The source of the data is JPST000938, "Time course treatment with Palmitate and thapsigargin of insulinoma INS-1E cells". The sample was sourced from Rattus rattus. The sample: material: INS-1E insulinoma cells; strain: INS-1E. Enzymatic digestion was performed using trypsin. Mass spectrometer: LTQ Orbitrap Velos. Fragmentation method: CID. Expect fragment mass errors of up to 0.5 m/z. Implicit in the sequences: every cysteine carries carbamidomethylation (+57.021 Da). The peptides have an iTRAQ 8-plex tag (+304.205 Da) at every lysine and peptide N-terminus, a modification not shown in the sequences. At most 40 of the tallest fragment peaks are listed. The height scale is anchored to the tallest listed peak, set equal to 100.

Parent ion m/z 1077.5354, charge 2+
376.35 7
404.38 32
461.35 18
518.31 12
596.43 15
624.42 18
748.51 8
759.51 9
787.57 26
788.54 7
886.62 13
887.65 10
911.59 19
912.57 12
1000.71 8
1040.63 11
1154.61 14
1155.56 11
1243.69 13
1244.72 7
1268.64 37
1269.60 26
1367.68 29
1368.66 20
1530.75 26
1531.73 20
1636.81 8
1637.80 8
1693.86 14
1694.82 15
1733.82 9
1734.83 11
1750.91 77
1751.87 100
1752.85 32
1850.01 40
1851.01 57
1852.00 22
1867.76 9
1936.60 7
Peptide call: VGYYVNNEYTETELR 0.99
PTMs: only the fixed ones; Formula: C89[13C]7H144N23[15N]O32; Calculated mass: 2153.0584 Da; Intensity explained: 79%; Backbone bonds with an ion: 10 of 14; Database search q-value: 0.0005; Observed mass: 2153.056 Da
Fragment ions:
376.35 7 a_1
404.38 32 b_1
461.35 18 b_2
518.31 12 y_4
596.43 15 a_3
624.42 18 b_3
748.51 8 y_6
759.51 9 a_4
787.57 26 b_4
788.54 7 b_4 isotope
886.62 13 b_5
887.65 10 none
911.59 19 y_7
912.57 12 y_7 isotope
1000.71 8 b_6
1040.63 11 y_8
1154.61 14 y_9
1155.56 11 y_9 isotope
1243.69 13 b_8
1244.72 7 b_8 isotope
1268.64 37 y_10
1269.60 26 y_10 isotope
1367.68 29 y_11
1368.66 20 y_11 isotope
1530.75 26 y_12
1531.73 20 y_12 isotope
1636.81 8 b_11
1637.80 8 b_11 isotope
1693.86 14 y_13
1694.82 15 y_13 isotope
1733.82 9 y_14-NH3
1734.83 11 y_14-NH3 isotope
1750.91 77 y_14
1751.87 100 y_14 isotope
1752.85 32 none
1850.01 40 none
1851.01 57 none
1852.00 22 none
1867.76 9 none
1936.60 7 none